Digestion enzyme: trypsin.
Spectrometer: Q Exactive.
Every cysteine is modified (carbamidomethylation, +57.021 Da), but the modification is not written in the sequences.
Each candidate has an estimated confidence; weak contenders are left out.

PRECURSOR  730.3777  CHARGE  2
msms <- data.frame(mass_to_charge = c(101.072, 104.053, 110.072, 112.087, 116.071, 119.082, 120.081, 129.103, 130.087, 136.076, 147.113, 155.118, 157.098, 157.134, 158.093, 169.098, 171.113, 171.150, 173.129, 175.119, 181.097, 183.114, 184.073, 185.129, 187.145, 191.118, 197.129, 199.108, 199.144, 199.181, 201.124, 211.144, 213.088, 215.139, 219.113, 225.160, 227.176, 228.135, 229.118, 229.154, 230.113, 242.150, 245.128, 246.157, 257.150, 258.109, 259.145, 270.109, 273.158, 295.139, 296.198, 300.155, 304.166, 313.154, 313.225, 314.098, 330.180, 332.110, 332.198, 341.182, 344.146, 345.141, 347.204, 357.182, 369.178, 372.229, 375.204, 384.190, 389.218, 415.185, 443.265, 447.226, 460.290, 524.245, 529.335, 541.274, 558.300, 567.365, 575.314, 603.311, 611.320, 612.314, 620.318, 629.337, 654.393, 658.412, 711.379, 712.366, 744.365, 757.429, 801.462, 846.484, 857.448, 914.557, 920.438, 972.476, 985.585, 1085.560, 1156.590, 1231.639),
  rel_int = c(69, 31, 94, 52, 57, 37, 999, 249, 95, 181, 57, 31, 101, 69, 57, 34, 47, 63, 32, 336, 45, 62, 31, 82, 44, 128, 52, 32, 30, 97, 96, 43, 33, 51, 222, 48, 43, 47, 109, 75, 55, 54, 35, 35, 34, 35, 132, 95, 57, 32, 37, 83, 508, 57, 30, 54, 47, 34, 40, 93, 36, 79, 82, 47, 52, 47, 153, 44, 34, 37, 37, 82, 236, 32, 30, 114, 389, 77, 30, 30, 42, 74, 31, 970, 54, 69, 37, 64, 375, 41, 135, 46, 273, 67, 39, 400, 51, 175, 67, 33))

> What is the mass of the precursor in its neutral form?
The neutral mass is 1458.741 Da, from (m/z − 1.00728) × 2.

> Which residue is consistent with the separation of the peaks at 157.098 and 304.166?
It works out to 147.068, which fits phenylalanine (F) (residue mass 147.068).

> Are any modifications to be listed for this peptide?
Nope.

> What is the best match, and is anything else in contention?
1) GVFALDIDAPSQAR (prob. 0.99)

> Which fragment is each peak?
- immonium Q, 101.07
- immonium R-NH3, 112.09
- immonium F, 120.08
- a2, 129.10
- b2, 157.10
- AL-CO internal, 157.13
- y1-NH3, 158.09
- AP internal, 169.10
- y1, 175.12
- AL internal, 185.13
- FA-CO internal, 191.12
- LD-CO internal, 201.12
- FA internal, 219.11
- LD internal, 229.12
- y2, 246.16
- ALD internal, 300.16
- b3, 304.17
- FAL internal, 332.20
- DID internal, 344.15
- b4, 375.20
- APSQ internal, 384.19
- DIDA internal, 415.19
- FALD internal, 447.23
- y5-NH3, 541.27
- y5, 558.30
- b6, 603.31
- y6-NH3, 612.31
- y6, 629.34
- y7, 744.37
- y8, 857.45
- y9, 972.48
- y10, 1085.56
- y11, 1156.59

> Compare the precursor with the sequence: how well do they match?
Theory gives m/z 730.3806; the error is then -4.0 ppm.

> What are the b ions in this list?
b2, b3, b4 and b6.

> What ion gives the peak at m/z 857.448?
mz=857.448; ion=y8; description=the last 8 residues (IDAPSQAR), charge 1+

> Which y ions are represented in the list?
y1, y2, y5, y6, y7, y8, y9, y10 and y11.